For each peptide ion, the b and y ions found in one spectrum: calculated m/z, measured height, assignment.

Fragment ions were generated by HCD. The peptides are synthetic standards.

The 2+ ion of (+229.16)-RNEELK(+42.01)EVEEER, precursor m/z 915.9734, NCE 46
175.119	100	y1
304.162	55	y2
386.271	16	b1
433.204	19	y3
500.314	9	b2
521.298	22	b6++
562.247	9	y4
585.819	24	b7++
629.357	11	b3
661.315	15	y5
758.399	25	b4
871.484	32	b5
1170.632	12	b7

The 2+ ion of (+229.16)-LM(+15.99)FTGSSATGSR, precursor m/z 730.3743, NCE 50
175.119	100	y1
262.151	12	y2
319.172	51	y3
343.254	99	b1
412.199	3	y9++
420.220	14	y4
490.290	13	b2
491.257	19	y5
578.289	18	y6
637.358	4	b3
665.321	6	y7
722.343	61	y8
738.406	2	b4
795.427	2	b5
823.390	6	y9
970.459	6	y10

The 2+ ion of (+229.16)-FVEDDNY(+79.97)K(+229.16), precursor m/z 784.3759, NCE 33
376.276	55	y1
377.239	100	b1
476.307	55	b2
605.350	51	b3
619.305	26	y2
720.377	94	b4
733.348	93	y3
835.404	87	b5
848.375	74	y4
949.446	17	b6
963.402	36	y5
1092.445	17	y6
1191.513	42	y7

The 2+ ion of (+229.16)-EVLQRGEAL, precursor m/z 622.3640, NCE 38
132.102	31	y1
203.139	49	y2
359.213	95	b1
389.203	1	y4
428.266	62	b5++
456.777	11	b6++
458.281	81	b2
521.298	100	b7++
545.304	13	y5
556.817	35	b8++
571.365	96	b3
673.363	14	y6
699.424	51	b4
786.447	21	y7
885.515	39	y8
1041.589	2	b7

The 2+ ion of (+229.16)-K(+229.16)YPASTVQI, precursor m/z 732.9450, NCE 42
132.102	6	y1
260.160	6	y2
359.229	1	y3
459.794	53	b4++
503.310	100	b5++
553.834	71	b6++
587.428	52	b1
603.368	12	b7++
667.398	5	b8++
750.491	28	b2
847.544	2	b3
918.581	8	b4
1005.613	12	b5
1106.661	10	b6
1205.729	2	b7

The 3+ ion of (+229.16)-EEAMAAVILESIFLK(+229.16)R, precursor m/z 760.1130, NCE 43
175.119	38	y1
359.213	28	b1
396.768	4	y4++
488.255	35	b2
496.826	16	y6++
532.377	5	y2
559.292	47	b3
561.348	4	y7++
617.890	6	y8++
645.461	5	y3
674.432	7	y9++
690.333	53	b4
723.966	3	y10++
759.484	7	y11++
761.370	72	b5
792.529	10	y4
832.407	100	b6
905.613	5	y5
931.476	43	b7
992.645	13	y6
1044.560	12	b8
1052.610	3	b15++
1121.688	14	y7
1234.772	14	y8
1347.856	10	y9
1446.925	5	y10
1517.962	2	y11
1588.999	2	y12

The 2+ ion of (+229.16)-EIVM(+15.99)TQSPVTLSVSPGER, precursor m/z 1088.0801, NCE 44
175.119	19	y1
304.162	2	y2
359.213	100	b1
361.183	1	y3
458.236	18	y4
472.297	45	b2
545.268	6	y5
571.365	23	b3
644.336	4	y6
718.401	3	b4
731.368	4	y7
844.452	5	y8
945.500	2	y9
1034.539	1	b7
1141.621	8	y11
1228.653	3	y12
1356.712	6	y13
1457.759	2	y14

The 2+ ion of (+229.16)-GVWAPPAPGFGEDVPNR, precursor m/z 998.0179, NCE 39
175.119	15	y1
287.192	37	b1
289.162	2	y2
386.215	27	y3
386.260	87	b2
485.283	100	y4
544.262	7	y10++
572.339	95	b3
579.781	1	y11++
600.310	9	y5
628.307	1	y12++
643.377	74	b4
676.833	12	y13++
740.429	4	b5
786.374	4	y7
908.519	6	b7
933.442	2	y8
990.464	3	y9
1087.517	14	y10
1158.554	5	y11
1255.607	12	y12
1352.659	44	y13
1423.696	8	y14
1510.753	1	b13
1609.776	5	y15

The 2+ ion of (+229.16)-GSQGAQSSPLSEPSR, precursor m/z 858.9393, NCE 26
175.119	14	y1
262.151	1	y2
287.192	12	b1
359.204	100	y3
374.224	11	b2
488.246	9	y4
502.282	22	b3
559.304	9	b4
575.278	10	y5
630.341	18	b5
758.399	21	b6
785.415	29	y7
845.431	17	b7
872.447	12	y8
932.464	39	b8
959.479	18	y9
1087.538	10	y10
1142.600	13	b10
1158.575	5	y11
1215.596	18	y12
1229.632	8	b11
1343.655	7	y13
1358.675	58	b12
1430.687	5	y14
1542.760	4	b14

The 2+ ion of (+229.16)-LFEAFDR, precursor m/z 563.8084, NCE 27
175.119	100	y1
290.146	2	y2
343.254	16	b1
490.323	5	b2
508.251	13	y4
619.365	13	b3
637.294	2	y5
690.402	7	b4
784.362	6	y6
837.471	4	b5
952.498	27	b6

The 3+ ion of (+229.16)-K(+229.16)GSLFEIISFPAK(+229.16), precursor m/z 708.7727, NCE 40
272.686	9	y3++
366.244	8	b3++
376.276	23	y1
422.786	13	b4++
447.313	14	y2
496.321	21	b5++
544.366	57	y3
560.842	100	b6++
587.428	3	b1
617.384	30	b7++
673.926	6	b8++
691.434	11	y4
717.442	2	b9++
731.482	3	b3
778.466	18	y5
844.566	5	b4
891.550	7	y6
991.634	5	b5
1004.634	1	y7
1120.677	19	b6
1233.761	5	b7
1346.845	1	b8